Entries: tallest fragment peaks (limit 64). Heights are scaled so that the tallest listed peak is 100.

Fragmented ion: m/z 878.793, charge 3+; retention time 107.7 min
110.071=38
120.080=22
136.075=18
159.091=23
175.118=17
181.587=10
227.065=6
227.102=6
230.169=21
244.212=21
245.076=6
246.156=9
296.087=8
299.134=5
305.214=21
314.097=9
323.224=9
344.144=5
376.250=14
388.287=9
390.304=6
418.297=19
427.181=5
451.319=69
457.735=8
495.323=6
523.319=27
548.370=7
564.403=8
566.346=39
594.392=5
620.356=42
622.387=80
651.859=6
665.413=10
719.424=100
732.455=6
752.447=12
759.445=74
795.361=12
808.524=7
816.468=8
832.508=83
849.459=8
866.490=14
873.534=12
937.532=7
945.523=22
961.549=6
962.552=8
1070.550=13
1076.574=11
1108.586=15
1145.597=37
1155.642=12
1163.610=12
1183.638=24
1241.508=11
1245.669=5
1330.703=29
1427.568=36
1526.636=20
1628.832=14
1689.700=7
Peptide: (tmtpro)-ISDVIEDSVVEDYNSVDK(tmtpro)
Confidence in the match: confident, 99%
PTMs: a TMTpro tag on the N-terminus and a TMTpro tag on K18; Chemical formula: C102[13C]14H186N22[15N]4O42; Calculated monoisotopic mass: 2633.3569 Da; Bonds covered: 12 of 17; Observed mass: 2633.357 Da
Fragment ions:
| m/z | ion |
|---|---|
| 136.075 | Imm-Y |
| 305.214 | cleaved tag |
| 344.144 | internal VED |
| 390.304 | a1 |
| 418.297 | b1 |
| 451.319 | y1 |
| 566.346 | y2 |
| 620.356 | b3 |
| 665.413 | y3 |
| 719.424 | b4 |
| 752.447 | y4 |
| 832.508 | b5 |
| 849.459 | y5-NH3 |
| 866.490 | y5 |
| 961.549 | b6 |
| 1076.574 | b7 |
| 1145.597 | b8-H2O |
| 1163.610 | b8 |

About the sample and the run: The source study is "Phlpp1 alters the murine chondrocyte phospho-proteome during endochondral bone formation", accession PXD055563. Sample species: Mus musculus. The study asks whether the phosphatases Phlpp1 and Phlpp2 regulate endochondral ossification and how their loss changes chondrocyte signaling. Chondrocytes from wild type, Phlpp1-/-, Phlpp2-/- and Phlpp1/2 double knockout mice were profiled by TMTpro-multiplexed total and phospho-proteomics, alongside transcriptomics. Recorded for this sample: material: chondrocytes; extract: total protein (unenriched); fraction: 03. Proteolytic enzyme: trypsin. What were the spectra measured on? Orbitrap Fusion Lumos.